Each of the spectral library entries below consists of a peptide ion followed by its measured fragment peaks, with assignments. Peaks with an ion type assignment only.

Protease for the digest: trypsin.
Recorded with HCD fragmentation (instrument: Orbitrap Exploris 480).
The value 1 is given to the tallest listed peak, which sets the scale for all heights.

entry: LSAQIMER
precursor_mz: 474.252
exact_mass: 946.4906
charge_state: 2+
mz: [131.080,159.075,173.127,175.117,183.111,200.101,201.122,254.148,272.160,287.133,304.157,313.183,329.668,338.672,400.214,418.170,435.197,444.221,548.281,659.313,676.337,747.374,816.401,834.405]
rel_int: [0.05,0.08,0.43,0.30,0.20,0.20,0.29,0.16,0.03,0.09,0.08,0.03,0.12,0.03,0.10,0.04,0.32,0.03,0.60,0.15,0.45,0.82,0.08,1.00]
annotation: ["internal SA-CO","internal SA","a2","y1","b2-H2O","internal AQ","b2","b3-H2O","b3","y2-NH3","y2","internal AQI","y5-H2O++","y5++","b4","y3-NH3","y3","internal AQIM","y4","y5-NH3","y5","y6","y7-H2O","y7"]
Estimated probability: 99%

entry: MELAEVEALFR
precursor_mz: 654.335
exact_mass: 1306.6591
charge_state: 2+
mz: [120.080,175.118,185.128,233.095,261.088,322.184,374.172,506.305,635.348,734.412,863.462,934.492,1047.575,1176.617]
rel_int: [0.13,0.22,0.08,0.31,1.00,0.11,0.10,0.11,0.20,0.33,0.43,0.76,0.48,0.09]
annotation: ["immonium F","y1","internal LA","a2","b2","y2","b3","y4","y5","y6","y7","y8","y9","y10"]
Estimated probability: 99%

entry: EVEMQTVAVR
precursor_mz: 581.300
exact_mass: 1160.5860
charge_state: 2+
mz: [175.117,201.121,211.105,229.117,274.183,328.194,340.147,345.223,358.157,444.288,545.338,656.372,673.395,804.428,933.469]
rel_int: [0.18,1.00,0.20,0.27,0.15,0.17,0.36,0.41,0.18,0.17,0.78,0.21,0.72,0.61,0.84]
annotation: ["y1","a2","b2-H2O","b2","y2","y3-NH3","b3-H2O","y3","b3","y4","y5","y6-NH3","y6","y7","y8"]
Estimated probability: 99%